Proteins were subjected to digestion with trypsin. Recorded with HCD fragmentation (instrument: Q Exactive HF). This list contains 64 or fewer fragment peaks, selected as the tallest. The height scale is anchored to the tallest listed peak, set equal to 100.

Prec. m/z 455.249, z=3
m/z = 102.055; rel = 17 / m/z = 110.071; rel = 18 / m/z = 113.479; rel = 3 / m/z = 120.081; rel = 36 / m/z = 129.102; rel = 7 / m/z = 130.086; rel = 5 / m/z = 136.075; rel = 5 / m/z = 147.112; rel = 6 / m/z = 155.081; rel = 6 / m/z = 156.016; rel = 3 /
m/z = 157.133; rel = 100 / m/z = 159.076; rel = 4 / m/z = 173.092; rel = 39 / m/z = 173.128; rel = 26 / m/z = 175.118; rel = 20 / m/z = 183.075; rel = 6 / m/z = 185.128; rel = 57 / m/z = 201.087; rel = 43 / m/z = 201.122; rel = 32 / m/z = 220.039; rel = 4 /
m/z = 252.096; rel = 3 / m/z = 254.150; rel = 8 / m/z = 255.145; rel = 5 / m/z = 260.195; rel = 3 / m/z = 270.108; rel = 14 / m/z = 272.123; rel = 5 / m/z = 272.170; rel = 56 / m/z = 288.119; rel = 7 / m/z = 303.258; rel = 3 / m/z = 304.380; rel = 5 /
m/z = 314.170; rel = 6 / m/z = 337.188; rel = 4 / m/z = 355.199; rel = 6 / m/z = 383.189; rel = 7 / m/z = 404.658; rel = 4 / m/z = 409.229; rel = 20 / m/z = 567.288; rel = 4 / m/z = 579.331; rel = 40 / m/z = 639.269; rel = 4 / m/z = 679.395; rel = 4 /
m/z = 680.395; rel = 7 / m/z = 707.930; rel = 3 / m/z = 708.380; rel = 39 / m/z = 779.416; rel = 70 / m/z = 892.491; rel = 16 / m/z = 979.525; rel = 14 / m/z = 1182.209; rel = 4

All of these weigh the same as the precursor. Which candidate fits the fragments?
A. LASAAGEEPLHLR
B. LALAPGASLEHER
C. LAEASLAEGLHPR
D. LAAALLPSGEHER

Best fit: C
Matched ions (b and y): 2 for A, 2 for B, 10 for C and 2 for D.

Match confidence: very strong, 99%
Fragment annotation:
* 102.055 = imm(E)
* 110.071 = imm(H)
* 157.133 = a2
* 159.076 = internal AS
* 173.092 = internal AE-CO
* 173.128 = internal SL-CO
* 175.118 = y1
* 183.075 = internal AE-H2O
* 185.128 = b2
* 201.087 = internal AE
* 201.122 = internal SL
* 255.145 = y2-NH3
* 270.108 = internal EAS-H2O
* 272.123 = internal AEA
* 272.170 = y2
* 288.119 = internal EAS
* 314.170 = b3
* 409.229 = y3
* 579.331 = y5
* 708.380 = y6
* 779.416 = y7
* 892.491 = y8
* 979.525 = y9